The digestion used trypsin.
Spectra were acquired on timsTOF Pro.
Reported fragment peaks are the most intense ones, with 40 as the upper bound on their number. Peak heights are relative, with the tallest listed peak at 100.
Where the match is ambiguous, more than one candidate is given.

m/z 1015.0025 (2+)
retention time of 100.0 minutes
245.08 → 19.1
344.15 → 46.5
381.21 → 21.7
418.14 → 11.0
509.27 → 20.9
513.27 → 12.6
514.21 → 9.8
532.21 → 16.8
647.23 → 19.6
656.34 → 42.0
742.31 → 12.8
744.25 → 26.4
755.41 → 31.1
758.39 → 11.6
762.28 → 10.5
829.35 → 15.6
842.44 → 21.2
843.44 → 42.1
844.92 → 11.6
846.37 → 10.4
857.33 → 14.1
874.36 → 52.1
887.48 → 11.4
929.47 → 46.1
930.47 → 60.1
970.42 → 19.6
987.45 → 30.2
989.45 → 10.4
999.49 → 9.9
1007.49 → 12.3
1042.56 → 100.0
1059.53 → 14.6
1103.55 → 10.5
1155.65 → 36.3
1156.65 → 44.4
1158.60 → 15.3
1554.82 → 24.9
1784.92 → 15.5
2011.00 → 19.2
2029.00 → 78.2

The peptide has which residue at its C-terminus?
Lysine, K.

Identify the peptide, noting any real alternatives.
DEVMGDNLLLSSVFQFSK [0.99]

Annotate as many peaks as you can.
245.08 (b2+); 344.15 (b3+); 381.21 (y3+); 509.27 (y4+); 513.27 (y9-NH3++); 532.21 (b5+); 647.23 (b6+); 656.34 (y5+); 744.25 (b7-NH3+); 755.41 (y6+); 842.44 (y7+); 843.44 (y15++); 846.37 (a8+); 857.33 (b8-NH3+); 874.36 (b8+); 929.47 (y8+); 970.42 (b9-NH3+); 987.45 (b9+); 1042.56 (y9+); 1155.65 (y10+); 1156.65 (y10+ isotope); 1554.82 (y14+); 1784.92 (y16+); 2029.00 (precursor+)